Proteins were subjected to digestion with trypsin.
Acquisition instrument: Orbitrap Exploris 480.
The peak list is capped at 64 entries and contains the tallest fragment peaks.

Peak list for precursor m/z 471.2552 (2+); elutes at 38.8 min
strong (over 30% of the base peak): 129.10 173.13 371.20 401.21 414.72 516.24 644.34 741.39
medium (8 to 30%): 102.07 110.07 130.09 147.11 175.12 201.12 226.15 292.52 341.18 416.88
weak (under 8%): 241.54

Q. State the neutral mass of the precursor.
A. The calculation (m/z − 1.00728) × 2 returns 940.496 Da.

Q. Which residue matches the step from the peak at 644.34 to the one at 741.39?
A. gap=97.05; residue=proline (P); residue mass=97.05

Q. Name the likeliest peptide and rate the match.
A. LSPKDPER (confidence 99%)

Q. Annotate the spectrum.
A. y6^2+ at 371.20, y3 at 401.21, y6 at 741.39, y4 at 516.24, y7^2+ at 414.72, y5 at 644.34, a2 at 173.13, PK internal at 226.15, y1 at 175.12, b2 at 201.12, PKD internal at 341.18